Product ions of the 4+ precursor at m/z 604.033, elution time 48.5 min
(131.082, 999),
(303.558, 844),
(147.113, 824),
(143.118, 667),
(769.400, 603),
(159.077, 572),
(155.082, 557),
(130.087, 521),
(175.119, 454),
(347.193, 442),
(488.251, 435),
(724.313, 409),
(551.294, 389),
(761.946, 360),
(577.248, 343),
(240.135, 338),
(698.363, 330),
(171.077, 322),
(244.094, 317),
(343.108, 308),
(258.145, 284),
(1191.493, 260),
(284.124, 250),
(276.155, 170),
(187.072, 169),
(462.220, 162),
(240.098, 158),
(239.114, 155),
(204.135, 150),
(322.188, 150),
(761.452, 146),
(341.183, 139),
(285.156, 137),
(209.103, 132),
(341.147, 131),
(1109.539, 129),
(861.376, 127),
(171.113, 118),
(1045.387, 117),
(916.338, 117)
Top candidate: GTLAHAFAPGEGLGGDTHFDN(deam)AEK 0.99
Modifications: deamidation on N21; Elemental formula: C105H153N29O37; Intensity explained: 71%; Protein's organism: Equus caballus; Precursor neutral mass: 2412.103 Da; Order not fixed by the main ion series: G1-T2, L3-A6, P9-G12, G14-T17
Assigned peaks: 147.113: y1, 276.155: y2, 347.193: y3, 462.220: y4, 577.248: y5, 724.313: y6, 861.376: y7, 1191.493: y11, 159.077: b2, 551.294: b6, 698.363: b7, 769.400: b8, 1109.539: b12, 130.087: y1-NH3, 258.145: y2-H2O, 131.082: a2, 143.118: internal GL-CO, 155.082: internal PG, 171.113: internal GL, 187.072: internal GE, 209.103: internal AH, 239.114: internal TH, 244.094: internal GEG, 284.124: internal PGE, 285.156: internal GLGG, 322.188: internal LAH, 341.147: internal PGEG

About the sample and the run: The sample material stems from Equus caballus. The sample: material: dentin. Peptides were produced with trypsin as the protease. The mass spectrometer used for acquisition was Q Exactive HF.